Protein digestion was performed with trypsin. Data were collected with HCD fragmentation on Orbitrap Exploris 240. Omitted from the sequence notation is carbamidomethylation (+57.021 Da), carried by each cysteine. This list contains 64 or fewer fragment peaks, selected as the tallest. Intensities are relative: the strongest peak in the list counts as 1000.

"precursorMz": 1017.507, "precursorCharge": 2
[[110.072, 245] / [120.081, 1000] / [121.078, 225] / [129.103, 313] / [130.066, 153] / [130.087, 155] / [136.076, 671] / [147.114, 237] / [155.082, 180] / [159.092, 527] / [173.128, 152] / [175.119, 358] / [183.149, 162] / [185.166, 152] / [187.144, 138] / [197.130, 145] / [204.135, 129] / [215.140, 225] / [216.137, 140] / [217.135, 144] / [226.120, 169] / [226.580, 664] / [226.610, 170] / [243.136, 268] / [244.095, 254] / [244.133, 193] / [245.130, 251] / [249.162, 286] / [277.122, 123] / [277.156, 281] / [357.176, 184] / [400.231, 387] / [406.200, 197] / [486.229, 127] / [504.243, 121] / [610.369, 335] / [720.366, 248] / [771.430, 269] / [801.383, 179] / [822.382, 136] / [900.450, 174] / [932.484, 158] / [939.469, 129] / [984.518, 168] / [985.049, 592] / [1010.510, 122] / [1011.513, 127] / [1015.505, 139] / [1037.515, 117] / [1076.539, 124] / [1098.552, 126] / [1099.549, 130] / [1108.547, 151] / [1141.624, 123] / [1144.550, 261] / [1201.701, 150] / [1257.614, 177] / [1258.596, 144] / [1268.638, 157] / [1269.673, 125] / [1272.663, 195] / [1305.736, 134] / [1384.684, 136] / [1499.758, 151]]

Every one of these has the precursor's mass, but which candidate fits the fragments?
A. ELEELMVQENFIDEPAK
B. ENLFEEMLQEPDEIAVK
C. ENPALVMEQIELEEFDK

B, i.e. ENLFEEMLQEPDEIAVK. Series b and y, matched ions: 2 for A, 8 for B and 2 for C.

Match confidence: 90%
Ion assignments:
120.081: immonium F
129.103: y1-H2O
130.087: y1-NH3
147.114: y1
244.095: b2
357.176: b3
486.229: b4-H2O
504.243: b4
771.430: y7
900.450: y8
1010.510: y9-H2O
1011.513: y9-NH3
1141.624: y10
1272.663: y11
1384.684: y12-NH3